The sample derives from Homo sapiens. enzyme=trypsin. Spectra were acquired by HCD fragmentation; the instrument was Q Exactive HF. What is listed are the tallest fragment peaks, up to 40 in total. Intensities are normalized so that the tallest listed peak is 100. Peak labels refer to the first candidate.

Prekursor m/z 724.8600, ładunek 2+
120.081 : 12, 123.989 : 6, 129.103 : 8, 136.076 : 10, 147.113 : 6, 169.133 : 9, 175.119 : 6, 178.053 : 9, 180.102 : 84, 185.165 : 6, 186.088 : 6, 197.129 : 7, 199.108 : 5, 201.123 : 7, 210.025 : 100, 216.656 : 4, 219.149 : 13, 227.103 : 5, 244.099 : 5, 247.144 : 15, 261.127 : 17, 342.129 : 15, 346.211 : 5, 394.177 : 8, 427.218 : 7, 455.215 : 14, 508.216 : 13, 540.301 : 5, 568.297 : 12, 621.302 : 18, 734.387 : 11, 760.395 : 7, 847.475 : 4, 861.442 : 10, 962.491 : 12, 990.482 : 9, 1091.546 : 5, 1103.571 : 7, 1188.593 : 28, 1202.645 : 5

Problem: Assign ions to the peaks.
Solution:
  1188.593 y10
  621.302 y5
  261.127 b2
  342.129 internal PED
  455.215 internal PEDI
  508.216 y4
  568.297 internal PEDII
  962.491 y8
  734.387 y6
  129.103 y1-H2O
  394.177 y3
  197.129 b2-CH4SO
  147.113 y1
  1091.546 y9
  847.475 y7

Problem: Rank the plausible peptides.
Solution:
- IM(ox)PEDIIINC(cam)SK (very high)
Another precursor seems to contribute: FVVLETGGEAGITR/2 at m/z 724.89, with y1 175.119, b2 247.144, b3 346.211, y8 760.395, y9 861.442, y10 990.482, y11 1103.571, y12 1202.645